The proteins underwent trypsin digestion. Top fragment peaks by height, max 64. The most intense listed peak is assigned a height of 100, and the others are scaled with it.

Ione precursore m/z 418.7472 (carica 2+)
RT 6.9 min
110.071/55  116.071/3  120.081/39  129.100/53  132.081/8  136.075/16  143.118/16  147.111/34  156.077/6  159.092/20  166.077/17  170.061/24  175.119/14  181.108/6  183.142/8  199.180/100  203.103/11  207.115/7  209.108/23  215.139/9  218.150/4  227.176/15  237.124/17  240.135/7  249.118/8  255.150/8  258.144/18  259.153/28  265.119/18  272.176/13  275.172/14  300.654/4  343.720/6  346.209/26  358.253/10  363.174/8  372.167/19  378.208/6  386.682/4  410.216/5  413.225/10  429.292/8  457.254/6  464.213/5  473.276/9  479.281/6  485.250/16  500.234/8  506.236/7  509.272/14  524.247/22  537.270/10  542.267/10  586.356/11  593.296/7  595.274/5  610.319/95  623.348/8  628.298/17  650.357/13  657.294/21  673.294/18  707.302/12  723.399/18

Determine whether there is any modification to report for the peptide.
Nope.

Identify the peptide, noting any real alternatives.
{"LITYAQK": "secure"}

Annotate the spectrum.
[(136.075, "imm(Y)"), (147.111, "y(1)"), (199.180, "a(2)"), (227.176, "b(2)"), (258.144, "y(2)-17"), (275.172, "y(2)"), (346.209, "y(3)"), (464.213, "int TYAQ"), (473.276, "b(4)-18"), (509.272, "y(4)"), (593.296, "y(5)-17"), (610.319, "y(5)"), (723.399, "y(6)")]

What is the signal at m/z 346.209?
The signal at m/z 346.209 corresponds to y(3), namely the last 3 residues (AQK), charge 1+.

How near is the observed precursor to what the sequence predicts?
The mass error is -0.6 ppm, as the calculated m/z is 418.7475.